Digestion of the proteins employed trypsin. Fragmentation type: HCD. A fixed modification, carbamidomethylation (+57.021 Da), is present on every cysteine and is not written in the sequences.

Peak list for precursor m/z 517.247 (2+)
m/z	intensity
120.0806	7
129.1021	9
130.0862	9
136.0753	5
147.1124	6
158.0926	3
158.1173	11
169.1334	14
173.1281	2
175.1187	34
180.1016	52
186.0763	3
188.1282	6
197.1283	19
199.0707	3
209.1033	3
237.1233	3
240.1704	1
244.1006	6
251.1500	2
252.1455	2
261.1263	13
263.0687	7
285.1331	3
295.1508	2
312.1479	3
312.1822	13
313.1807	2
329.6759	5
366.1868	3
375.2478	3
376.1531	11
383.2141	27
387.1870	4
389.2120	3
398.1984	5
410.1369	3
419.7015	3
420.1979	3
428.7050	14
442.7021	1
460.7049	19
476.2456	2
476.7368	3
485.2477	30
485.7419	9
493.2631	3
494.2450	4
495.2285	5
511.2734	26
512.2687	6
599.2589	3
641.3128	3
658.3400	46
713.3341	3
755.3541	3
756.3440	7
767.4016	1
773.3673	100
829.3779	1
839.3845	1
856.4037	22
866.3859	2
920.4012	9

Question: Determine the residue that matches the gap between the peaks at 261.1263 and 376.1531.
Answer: The gap equals 115.0268 and corresponds to aspartate (D), which has a residue mass of 115.0269.

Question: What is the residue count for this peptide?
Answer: It has 8 residues.

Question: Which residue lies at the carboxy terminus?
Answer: Arginine (R)

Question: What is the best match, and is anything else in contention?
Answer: LM[Oxidation]DFQAHR 99%

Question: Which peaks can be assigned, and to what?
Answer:
175.1187,y1 +R
383.2141,y3 +AH
511.2734,y4 +Q
658.3400,y5 +F
329.6759,y5 2+
773.3673,y6 +D
387.1870,y6 2+
920.4012,y7 +M[Oxidation]
460.7049,y7 2+
261.1263,b2 +LM[Oxidation]
376.1531,b3 +D
158.0926,y1-NH3
295.1508,y2-NH3
366.1868,y3-NH3
493.2631,y4-H2O
494.2450,y4-NH3
641.3128,y5-NH3
755.3541,y6-H2O
756.3440,y6-NH3
856.4037,y7-CH4SO
428.7050,y7-CH4SO 2+
197.1283,b2-CH4SO
485.2477,p-CH4SO 2+
209.1033,internal AH
263.0687,internal M[Oxidation]D
410.1369,internal M[Oxidation]DF
120.0806,Imm-F

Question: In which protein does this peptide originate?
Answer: Rho GTPase-activating protein 17 (ARHGAP17, Q68EM7), residues 502 to 509.